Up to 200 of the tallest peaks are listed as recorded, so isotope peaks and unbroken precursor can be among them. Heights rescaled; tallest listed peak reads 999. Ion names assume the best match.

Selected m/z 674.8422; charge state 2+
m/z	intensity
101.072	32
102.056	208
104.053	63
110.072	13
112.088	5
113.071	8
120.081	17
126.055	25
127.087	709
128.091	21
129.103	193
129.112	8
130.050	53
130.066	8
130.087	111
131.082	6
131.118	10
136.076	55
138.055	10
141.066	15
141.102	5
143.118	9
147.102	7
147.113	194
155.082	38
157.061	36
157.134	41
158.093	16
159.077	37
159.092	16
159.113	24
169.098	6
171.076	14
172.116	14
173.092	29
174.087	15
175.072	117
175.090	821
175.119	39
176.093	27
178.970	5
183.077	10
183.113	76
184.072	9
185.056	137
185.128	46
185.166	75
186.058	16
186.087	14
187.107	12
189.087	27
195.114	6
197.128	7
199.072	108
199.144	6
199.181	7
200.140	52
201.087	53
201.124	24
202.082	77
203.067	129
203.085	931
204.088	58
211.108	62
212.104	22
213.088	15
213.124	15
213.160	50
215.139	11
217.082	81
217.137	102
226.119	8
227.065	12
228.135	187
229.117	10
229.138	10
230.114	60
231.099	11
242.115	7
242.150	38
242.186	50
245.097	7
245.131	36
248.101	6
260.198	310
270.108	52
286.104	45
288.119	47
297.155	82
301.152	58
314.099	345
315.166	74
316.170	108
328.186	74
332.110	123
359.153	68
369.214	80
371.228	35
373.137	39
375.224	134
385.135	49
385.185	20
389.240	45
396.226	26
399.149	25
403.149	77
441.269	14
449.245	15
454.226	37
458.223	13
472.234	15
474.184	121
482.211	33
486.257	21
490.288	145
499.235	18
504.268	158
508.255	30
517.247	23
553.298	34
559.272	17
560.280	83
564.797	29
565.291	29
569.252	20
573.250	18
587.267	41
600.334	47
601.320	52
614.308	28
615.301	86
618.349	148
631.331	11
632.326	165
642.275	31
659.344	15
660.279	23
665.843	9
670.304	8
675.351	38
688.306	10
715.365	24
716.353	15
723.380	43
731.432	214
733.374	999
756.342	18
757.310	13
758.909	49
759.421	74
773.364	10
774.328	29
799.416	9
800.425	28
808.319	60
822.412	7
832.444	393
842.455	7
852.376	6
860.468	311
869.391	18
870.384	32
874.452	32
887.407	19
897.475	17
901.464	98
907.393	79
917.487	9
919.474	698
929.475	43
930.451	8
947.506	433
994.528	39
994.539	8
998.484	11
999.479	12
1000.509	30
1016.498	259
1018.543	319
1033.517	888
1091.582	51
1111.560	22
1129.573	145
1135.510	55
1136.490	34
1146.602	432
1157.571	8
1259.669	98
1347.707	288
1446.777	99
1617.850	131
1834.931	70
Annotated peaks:
101.072	immonium Q
102.056	immonium E
104.053	immonium M
129.103	y1-H2O
130.087	y1-NH3
147.113	y1
159.113	internal SV-CO
169.098	internal SV-H2O
174.087	internal NS-CO
175.090	a2
176.093	a2 13C
183.113	internal VT-H2O
184.072	internal NS-H2O
187.107	internal SV
200.140	internal LN-CO
201.124	internal VT
202.082	internal NS
203.085	b2
204.088	b2 13C
212.104	internal TQ-H2O
217.137	internal ML-CO
228.135	internal LN
229.117	internal DL
229.138	internal LN 13C
230.114	internal TQ
242.186	y2-H2O
245.131	internal ML
260.198	y2
297.155	internal LNS-H2O
301.152	internal NSV
315.166	internal LNS
316.170	b3
373.137	internal QED
375.224	y3
458.223	internal VTQE
474.184	internal TQED
486.257	y4-H2O
499.235	b5-H2O
504.268	y4
508.255	y9-H2O++
517.247	b5
564.797	y10-H2O++
565.291	y10-NH3++
615.301	y5-NH3
632.326	y5
665.843	prec-H2O++
715.365	y6-H2O
716.353	y6-NH3
733.374	y6
832.444	y7
901.464	y8-H2O
919.474	y8
1016.498	y9-NH3
1033.517	y9
1129.573	y10-NH3
1146.602	y10
Peptide candidates:
1) AMLNSVTQEDLK (very high, 99%)
Modified residues: none
Molecular formula: C56H97N15O21S
Calculated mass: 1347.6704 Da
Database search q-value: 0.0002
Source protein: ATP-dependent 6-phosphofructokinase (pfk, O15648)
Precursor neutral mass: 1347.670 Da
Order taken from the database: A1-M2

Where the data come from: Origin (species): Trypanosoma brucei. The protease used was trypsin. The peptides were measured on Q Exactive. Fragment m/z values are singly charged equivalents where a charge could be assigned, and as recorded otherwise.